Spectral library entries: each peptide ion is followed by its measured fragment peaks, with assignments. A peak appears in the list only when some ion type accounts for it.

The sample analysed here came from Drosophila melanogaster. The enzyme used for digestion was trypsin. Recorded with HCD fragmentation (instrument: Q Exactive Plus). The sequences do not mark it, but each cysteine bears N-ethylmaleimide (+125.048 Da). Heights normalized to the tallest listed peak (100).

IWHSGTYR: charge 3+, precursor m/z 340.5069
74.061 2 immonium T
86.097 100 immonium L/I
110.072 12 immonium H
112.087 2 immonium R-17
136.076 9 immonium Y
158.092 1 y1-17
159.092 7 immonium W
175.119 6 y1
283.140 1 y5-18^2
296.151 2 WH-28 internal
324.146 15 WH internal
334.503 1 parent-18^3
338.183 2 y2
351.670 8 y6-18^2
360.675 16 y6^2
439.230 2 y3
444.710 10 y7-18^2
445.202 26 y7-17^2
453.715 16 y7^2
496.252 5 y4
565.274 2 y5-18
583.284 22 y5
720.341 3 y6
P(correct): 99%

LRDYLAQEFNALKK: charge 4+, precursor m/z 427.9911
120.081 33 immonium F
129.102 34 y1-18
130.086 15 y1-17
136.076 17 immonium Y
147.113 22 y1
200.103 18 AQ internal
234.124 3 FN-28 internal
240.098 5 QE-18 internal
242.186 6 LK internal
253.166 4 b2-17
257.197 4 y2-18
258.108 3 QE internal
262.119 6 FN internal
270.192 3 b2
274.646 3 b4^2
275.208 15 y2
299.172 3 NAL internal
329.146 3 AQE internal
333.156 3 FNA internal
360.724 9 y6^2
368.193 3 b3-17
385.220 35 b3
388.292 10 y3
416.240 14 y7-18^2
425.244 7 y7^2
459.330 12 y4
480.269 24 y8-18^2
480.762 45 y8-17^2
489.275 8 y8^2
520.288 22 a4
524.793 19 y9^2
548.283 100 b4
556.347 5 y5-17
573.372 13 y5
633.372 20 a5
661.367 50 b5
704.409 5 a6
720.440 16 y6
732.403 13 b6
831.472 3 y7-18
849.482 27 y7
960.516 6 y8-17
P(correct): 99%

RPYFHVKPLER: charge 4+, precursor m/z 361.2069
102.056 3 immonium E
110.072 83 immonium H
112.087 10 immonium R-17
120.081 100 immonium F
136.076 71 immonium Y
157.109 6 y1-18
175.119 35 y1
215.139 34 LE-28 internal
228.171 8 VK internal
237.135 24 b2-17
243.134 16 LE internal
254.161 22 b2
257.653 35 y4^2
285.134 11 FH internal
286.151 7 y2-18
287.136 4 y2-17
293.512 40 y7^3
304.162 49 y2
321.700 11 y5^2
342.532 6 b8^3
351.180 25 b5^2
356.952 16 parent-17^4
365.231 3 HVK internal
384.203 4 FHV internal
389.231 4 a3
400.713 8 b6^2
417.224 58 b3
417.247 24 y3
429.240 10 y10^3
439.764 52 y7^2
464.761 7 b7^2
513.298 5 y8^2
514.298 58 y4
536.299 20 a4
547.267 4 b4-17
564.293 36 b4
642.392 23 y5
701.353 9 b5
741.462 17 y6
800.422 10 b6
P(correct): 99%